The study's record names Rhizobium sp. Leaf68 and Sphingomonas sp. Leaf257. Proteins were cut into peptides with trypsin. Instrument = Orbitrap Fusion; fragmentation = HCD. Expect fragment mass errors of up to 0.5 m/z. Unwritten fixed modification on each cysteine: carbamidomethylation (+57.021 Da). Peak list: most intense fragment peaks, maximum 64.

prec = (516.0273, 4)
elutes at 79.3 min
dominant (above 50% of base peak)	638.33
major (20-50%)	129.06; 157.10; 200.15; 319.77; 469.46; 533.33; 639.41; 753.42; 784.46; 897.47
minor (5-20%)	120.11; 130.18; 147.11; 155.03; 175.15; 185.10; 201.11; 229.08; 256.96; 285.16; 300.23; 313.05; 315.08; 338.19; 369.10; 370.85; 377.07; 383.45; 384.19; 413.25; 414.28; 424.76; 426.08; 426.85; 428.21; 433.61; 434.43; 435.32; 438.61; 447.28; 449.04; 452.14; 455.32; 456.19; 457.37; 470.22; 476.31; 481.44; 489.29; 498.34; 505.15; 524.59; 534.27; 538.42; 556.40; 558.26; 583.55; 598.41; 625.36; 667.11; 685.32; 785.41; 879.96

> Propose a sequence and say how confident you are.
VFHATIDLVGAALDPQTHR
Confidence: 99%

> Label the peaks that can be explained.
imm F: 120.11
y_1: 175.15
b_3: 384.19
y_3: 413.25
b_4: 455.32
y_8 2+: 469.46
y_10 2+: 533.33
b_5: 556.40
b_12 2+: 598.41
y_5: 638.33
y_6 or y_14 2+: 753.42
b_7: 784.46
b_7 isotope: 785.41
b_8: 897.47